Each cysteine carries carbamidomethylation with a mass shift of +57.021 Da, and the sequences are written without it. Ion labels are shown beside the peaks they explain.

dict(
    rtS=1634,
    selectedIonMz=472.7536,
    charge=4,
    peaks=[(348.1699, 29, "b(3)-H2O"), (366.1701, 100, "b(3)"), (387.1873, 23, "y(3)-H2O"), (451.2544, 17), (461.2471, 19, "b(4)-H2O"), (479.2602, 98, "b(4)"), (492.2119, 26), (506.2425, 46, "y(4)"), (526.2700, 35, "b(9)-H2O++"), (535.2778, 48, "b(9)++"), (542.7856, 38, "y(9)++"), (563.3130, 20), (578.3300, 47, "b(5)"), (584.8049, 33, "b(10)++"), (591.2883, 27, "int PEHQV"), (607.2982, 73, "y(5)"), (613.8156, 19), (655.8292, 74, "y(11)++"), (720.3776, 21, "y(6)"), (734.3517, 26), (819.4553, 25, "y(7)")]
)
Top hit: EHVLVPEHQVLTTEEK
Posterior probability: 0.99
PTMs: none
Theoretical neutral mass: 1886.9738 Da
Explained intensity: 87%
Measured neutral mass: 1886.985 Da

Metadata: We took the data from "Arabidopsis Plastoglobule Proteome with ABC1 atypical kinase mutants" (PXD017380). Taxon: Arabidopsis thaliana. Conditions of this sample: strain: Col-0; time: 2.5 weeks growth; medium: soil, 16 hour photoperiod. The protease here was trypsin. Measured on Q Exactive.